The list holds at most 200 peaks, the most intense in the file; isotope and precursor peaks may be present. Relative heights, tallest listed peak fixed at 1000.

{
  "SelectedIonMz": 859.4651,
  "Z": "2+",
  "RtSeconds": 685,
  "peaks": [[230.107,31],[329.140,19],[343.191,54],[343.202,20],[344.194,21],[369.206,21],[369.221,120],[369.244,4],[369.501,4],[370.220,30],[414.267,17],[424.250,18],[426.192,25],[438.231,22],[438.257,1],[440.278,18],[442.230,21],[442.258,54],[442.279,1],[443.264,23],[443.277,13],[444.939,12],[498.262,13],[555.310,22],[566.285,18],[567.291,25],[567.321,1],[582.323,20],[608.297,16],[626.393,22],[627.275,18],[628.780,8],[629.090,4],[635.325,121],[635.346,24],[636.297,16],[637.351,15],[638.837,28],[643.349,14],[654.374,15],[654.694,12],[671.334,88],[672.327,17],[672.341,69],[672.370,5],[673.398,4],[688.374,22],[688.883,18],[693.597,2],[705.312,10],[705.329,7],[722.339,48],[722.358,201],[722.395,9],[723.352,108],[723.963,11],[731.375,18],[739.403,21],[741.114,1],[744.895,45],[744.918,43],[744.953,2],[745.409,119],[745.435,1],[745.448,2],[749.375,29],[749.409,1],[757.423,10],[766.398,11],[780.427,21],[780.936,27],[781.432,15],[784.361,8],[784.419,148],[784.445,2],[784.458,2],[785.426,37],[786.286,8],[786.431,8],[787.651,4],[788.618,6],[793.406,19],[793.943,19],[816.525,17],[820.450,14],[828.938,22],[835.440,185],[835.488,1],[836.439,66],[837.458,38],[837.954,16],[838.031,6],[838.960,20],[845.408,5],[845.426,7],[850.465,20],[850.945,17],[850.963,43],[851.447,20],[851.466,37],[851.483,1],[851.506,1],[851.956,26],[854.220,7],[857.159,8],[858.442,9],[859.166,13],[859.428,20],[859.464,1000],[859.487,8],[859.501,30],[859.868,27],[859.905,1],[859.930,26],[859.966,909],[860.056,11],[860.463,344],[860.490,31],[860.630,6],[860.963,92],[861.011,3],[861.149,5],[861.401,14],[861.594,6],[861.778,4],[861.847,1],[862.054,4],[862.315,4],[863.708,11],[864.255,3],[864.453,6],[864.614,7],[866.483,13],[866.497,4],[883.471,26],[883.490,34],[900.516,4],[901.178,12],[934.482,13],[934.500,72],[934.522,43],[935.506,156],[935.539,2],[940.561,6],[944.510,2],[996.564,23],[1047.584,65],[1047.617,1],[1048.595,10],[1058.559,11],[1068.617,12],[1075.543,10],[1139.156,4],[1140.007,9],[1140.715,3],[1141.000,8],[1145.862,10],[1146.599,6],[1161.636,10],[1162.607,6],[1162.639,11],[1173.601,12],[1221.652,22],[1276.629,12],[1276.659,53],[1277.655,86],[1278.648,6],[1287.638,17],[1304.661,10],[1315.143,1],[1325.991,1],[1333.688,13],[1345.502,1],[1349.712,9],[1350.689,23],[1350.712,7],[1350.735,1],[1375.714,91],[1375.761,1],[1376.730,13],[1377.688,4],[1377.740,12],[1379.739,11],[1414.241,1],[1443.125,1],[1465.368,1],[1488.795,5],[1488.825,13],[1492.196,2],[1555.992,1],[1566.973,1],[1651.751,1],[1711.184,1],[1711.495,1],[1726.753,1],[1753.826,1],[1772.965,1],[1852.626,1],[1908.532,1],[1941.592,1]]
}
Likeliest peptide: [+57.0215]-TALVDNIVISHEPPR - 0.75
Observed mass: 1716.916 Da
Peaks accounted for: y3 369.221, y4 498.262, y5 635.325, y6 722.358, y7 835.440, y8 934.500, y9 1047.584, y10 1161.636, y11 1276.659, y11(2+) 638.837, y12 1375.714, y12(2+) 688.374, y13 1488.825, y13(2+) 744.918, y14(2+) 780.427, b3 343.202, b4 442.258, b6 671.334, b7 784.419, b8 883.490, b9 996.564, b12 1349.712, y6-NH3 705.329, b4-H2O 424.250, b7-H2O 766.398, precursor-H2O(2+) 850.465, precursor-NH3(2+) 850.945, precursor(2+) 859.464, internal-LVDN 442.230, y3+i 370.220, b4+i 443.264, b6+i 672.341, b7+i 785.426, b7+2i 786.431, y7+i 836.439, precursor-NH3(2+)+i 851.447, y9+i 1048.595, y10+i 1162.639, b12+i 1350.712

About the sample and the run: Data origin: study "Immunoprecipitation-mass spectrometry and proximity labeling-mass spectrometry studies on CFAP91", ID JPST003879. The material is from Mus musculus. Sample details: method: nanoLC-MS/MS, timsTOF Pro. The protease used was trypsin.